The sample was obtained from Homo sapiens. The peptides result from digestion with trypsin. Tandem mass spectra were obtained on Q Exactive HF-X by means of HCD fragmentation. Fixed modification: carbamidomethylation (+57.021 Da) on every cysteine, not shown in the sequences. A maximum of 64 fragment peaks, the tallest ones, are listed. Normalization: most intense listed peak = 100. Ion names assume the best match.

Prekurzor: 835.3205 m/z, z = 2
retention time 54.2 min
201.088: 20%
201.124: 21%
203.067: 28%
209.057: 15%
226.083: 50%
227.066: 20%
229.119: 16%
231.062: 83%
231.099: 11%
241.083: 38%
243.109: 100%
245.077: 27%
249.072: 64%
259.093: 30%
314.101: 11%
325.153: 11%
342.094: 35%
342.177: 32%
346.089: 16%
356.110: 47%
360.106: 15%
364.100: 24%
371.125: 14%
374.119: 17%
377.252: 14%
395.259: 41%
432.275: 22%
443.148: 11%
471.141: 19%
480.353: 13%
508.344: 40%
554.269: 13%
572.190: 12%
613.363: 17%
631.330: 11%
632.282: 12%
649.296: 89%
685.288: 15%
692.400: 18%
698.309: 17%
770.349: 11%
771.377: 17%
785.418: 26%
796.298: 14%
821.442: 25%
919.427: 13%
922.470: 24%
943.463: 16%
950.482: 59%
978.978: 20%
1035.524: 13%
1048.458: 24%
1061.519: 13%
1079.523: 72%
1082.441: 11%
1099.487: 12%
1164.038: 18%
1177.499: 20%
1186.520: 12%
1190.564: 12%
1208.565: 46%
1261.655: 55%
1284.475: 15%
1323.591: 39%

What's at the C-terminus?
D, that is, aspartate.

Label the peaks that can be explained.
  249.072 y2 +DD
  364.100 y3 +D
  395.259 b3 +K(+4)YV
  508.344 b4 +I
  1048.458 b8
  1177.499 b9 +E
  231.062 y2-18
  346.089 y3-18
  377.252 b3-18
  692.400 b6-98
  821.442 b7-98
  950.482 b8-98
  1079.523 b9-98
  1208.565 b10-98
  1323.591 b11-98
  342.094 internal-EDD-18
  356.110 internal-DEE-18
  360.106 internal-EDD
  374.119 internal-DEE

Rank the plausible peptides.
K(+4)YVIS(ph)DEEEEDDD
Conf.: very high

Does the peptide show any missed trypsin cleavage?
It has none.

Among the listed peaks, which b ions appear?
b3, b4, b8 and b9.

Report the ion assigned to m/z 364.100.
Ion y3 is the peak at m/z 364.100: the last 3 residues (DDD), charge 1+.